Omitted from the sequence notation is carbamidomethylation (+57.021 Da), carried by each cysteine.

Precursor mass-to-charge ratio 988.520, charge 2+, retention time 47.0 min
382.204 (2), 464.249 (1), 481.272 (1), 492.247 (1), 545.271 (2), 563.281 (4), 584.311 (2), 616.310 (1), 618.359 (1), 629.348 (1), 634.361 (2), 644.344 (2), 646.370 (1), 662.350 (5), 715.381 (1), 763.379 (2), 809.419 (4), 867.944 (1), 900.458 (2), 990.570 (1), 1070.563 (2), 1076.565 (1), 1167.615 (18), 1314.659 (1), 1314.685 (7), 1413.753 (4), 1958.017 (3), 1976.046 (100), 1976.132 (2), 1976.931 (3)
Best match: AGLYSAVFPGLGQYYNKK [90%]
Molecular formula: C94H138N22O25
Share of listed intensity explained: 32%
Bond coverage: 8 of 17
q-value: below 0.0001
Precursor neutral mass: 1975.025 Da
Peaks accounted for: 464.249 = a5; 492.247 = b5; 545.271 = b6-H2O; 563.281 = b6; 584.311 = y10 2+; 616.310 = int(PGLGQY); 644.344 = b7-H2O; 662.350 = b7; 715.381 = y5; 809.419 = b8; 867.944 = y15 2+; 900.458 = y7; 1070.563 = y9; 1167.615 = y10; 1314.685 = y11; 1413.753 = y12

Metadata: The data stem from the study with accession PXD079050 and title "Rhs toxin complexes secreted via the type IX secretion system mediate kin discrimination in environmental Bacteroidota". The sample is from Chryseobacterium nematophagum. The sample: material: culture supernatant (secreted proteins); time: overnight culture; extract: TCA precipitation. Proteins were proteolysed with trypsin. Analysis was carried out on timsTOF HT.